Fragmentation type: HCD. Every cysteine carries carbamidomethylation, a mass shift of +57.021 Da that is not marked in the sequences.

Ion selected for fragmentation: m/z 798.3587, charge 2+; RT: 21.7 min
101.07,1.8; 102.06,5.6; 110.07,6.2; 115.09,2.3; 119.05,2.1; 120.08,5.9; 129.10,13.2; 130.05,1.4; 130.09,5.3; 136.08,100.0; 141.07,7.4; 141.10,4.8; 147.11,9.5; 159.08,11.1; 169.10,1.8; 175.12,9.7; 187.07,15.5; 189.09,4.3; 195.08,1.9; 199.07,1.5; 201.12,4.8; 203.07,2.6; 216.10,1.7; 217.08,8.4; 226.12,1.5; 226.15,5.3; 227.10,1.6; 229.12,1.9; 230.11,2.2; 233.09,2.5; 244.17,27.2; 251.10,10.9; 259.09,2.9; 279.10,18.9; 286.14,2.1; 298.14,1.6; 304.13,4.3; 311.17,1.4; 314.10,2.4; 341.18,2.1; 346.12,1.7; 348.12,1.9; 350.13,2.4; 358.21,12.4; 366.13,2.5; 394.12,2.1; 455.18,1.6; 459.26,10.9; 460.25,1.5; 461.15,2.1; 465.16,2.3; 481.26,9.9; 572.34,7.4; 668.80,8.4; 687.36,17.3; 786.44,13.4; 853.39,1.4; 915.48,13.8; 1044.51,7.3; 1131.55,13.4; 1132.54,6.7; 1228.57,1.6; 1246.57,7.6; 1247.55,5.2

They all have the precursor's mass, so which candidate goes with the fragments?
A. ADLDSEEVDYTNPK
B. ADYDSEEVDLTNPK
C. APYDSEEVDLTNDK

B
b and y ions that find a matching peak: 5 for A, 14 for B and 2 for C.

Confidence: 0.99
Matched peaks: 102.06 imm(E), 129.10 y1-H2O, 130.09 y1-NH3, 136.08 imm(Y), 147.11 y1, 159.08 a2, 187.07 b2, 189.09 internal SE-CO, 199.07 internal SE-H2O, 201.12 internal EV-CO, 203.07 internal DS, 216.10 internal TN, 217.08 internal SE, 226.15 y2-H2O, 229.12 internal EV, 244.17 y2, 251.10 internal DY-CO, 259.09 internal EE, 279.10 internal DY, 341.18 y3-NH3, 346.12 internal SEE, 348.12 internal YDS-H2O, 350.13 b3, 358.21 y3, 366.13 internal YDS, 394.12 internal DYD, 459.26 y4, 461.15 internal DSEE, 465.16 b4, 572.34 y5, 687.36 y6, 786.44 y7, 915.48 y8, 1044.51 y9, 1131.55 y10, 1228.57 y11-H2O, 1246.57 y11